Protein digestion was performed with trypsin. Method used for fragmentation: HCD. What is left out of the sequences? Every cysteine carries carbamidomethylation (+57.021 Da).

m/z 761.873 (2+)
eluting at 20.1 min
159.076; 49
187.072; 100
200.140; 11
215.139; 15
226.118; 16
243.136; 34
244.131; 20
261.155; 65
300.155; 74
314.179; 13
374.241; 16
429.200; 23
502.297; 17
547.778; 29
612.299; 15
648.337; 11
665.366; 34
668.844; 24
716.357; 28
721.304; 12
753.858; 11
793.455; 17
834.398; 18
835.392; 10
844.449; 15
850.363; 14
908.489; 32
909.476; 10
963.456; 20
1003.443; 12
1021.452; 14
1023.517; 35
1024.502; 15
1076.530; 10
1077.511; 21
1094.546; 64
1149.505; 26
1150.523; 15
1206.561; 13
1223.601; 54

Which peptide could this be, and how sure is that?
DALEADDKYQINK
Confidence in the match: high, 99%
Next best: none found

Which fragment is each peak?
187.072 (b2) | 300.155 (b3) | 261.155 (y2) | 1094.546 (y9) | 1223.601 (y10) | 159.076 (a2) | 1023.517 (y8) | 665.366 (y5) | 243.136 (internal LE) | 908.489 (y7) | 547.778 (y9(2+)) | 1149.505 (b10) | 668.844 (y11(2+)) | 429.200 (b4) | 1077.511 (y9-NH3) | 244.131 (y2-NH3) | 502.297 (y4) | 793.455 (y6) | 374.241 (y3) | 612.299 (y10(2+)) | 215.139 (internal LE-CO) | 1021.452 (b9) | 1206.561 (y10-NH3) | 1003.443 (b9-H2O) | 648.337 (y5-NH3) | 1076.530 (y9-H2O)

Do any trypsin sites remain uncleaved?
Yes, 1: after K8.

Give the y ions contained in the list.
y2, y3, y4, y5, y6, y7, y8, y9, y10 and y11.

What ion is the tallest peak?
At m/z 187.072: b2, corresponding to the first 2 residues (DA), charge 1+.